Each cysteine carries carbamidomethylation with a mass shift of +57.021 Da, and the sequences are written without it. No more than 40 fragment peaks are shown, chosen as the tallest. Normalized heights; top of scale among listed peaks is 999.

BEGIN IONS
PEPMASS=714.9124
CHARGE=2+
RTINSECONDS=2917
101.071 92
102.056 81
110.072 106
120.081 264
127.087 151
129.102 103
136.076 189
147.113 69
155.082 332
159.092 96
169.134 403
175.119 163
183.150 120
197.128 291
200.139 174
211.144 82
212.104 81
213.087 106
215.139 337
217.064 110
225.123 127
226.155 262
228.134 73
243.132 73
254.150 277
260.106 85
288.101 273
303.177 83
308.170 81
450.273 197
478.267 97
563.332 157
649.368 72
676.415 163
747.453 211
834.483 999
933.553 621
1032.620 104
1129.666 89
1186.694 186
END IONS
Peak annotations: 175.119 [y1 +R], 303.177 [y3 +AG], 563.332 [y5 +LF], 676.415 [y6 +L], 747.453 [y7 +A], 834.483 [y8 +S], 933.553 [y9 +V], 1032.620 [y10 +V], 1129.666 [y11 +P], 1186.694 [y12 +G], 243.132 [b2 +EL], 225.123 [b2-H2O], 478.267 [b5-H2O], 102.056 [a1], 215.139 [a2], 127.087 [int GP-CO], 155.082 [int GP], 169.134 [int PV-CO], 197.128 [int PV], 254.150 [int GPV], 120.081 [immonium F]
Best match: ELGPVVSALLFAGR
Match confidence: 99%
PTMs: none; Molecular formula: C66H109N17O18; Precursor mass error: -2.4 ppm; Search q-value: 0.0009; Neutral mass: 1427.810 Da

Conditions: The sample analysed here came from Methylomonas sp. Sample conditions: strain: DH-1; material: cells; medium: nitrate mineral salts medium with 20% methane. The peptides come from proteins digested with trypsin. Fragment spectra were generated by HCD and measured on Q Exactive Plus.